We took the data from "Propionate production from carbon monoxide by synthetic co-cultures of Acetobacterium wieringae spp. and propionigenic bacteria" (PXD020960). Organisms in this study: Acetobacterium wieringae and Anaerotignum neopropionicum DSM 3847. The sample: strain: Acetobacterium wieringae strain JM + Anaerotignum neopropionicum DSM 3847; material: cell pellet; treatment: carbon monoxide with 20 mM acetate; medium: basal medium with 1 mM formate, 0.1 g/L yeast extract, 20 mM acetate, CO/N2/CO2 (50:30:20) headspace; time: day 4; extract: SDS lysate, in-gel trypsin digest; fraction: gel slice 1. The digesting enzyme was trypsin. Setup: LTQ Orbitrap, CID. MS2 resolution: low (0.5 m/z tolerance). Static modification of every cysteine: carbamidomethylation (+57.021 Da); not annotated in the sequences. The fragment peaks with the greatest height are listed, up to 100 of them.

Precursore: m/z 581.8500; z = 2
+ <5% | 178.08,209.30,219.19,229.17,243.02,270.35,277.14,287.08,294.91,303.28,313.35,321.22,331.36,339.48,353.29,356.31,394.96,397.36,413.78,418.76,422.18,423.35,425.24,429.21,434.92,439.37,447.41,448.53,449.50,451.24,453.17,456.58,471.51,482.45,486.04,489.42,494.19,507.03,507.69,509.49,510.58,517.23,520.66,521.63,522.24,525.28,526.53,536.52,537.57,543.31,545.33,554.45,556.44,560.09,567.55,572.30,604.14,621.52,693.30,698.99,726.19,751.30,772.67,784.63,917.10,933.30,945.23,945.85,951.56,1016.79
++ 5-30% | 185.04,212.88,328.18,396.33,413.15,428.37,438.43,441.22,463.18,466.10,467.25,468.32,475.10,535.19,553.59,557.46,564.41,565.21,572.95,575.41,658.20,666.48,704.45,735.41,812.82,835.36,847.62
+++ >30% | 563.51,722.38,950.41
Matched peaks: 722.38 = y6, 950.41 = y8, 575.41 = y5, 413.15 = a4, 441.22 = b4, 328.18 = b3, 212.88 = b2, 735.41 = b6, 572.95 = precursor-H2O^2, 428.37 = y4, 185.04 = a2, 951.56 = y8 isotope, 429.21 = y4 isotope
Interpretation: VIDIFFPIAK
ID confidence: 0.99
Modified residues: none
Theoretical neutral mass: 1161.6798 Da
Precursor mass error: +4.9 ppm
Explained intensity: 47%
Cleavages seen: 5 of 9
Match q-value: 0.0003
Measured neutral mass: 1161.685 Da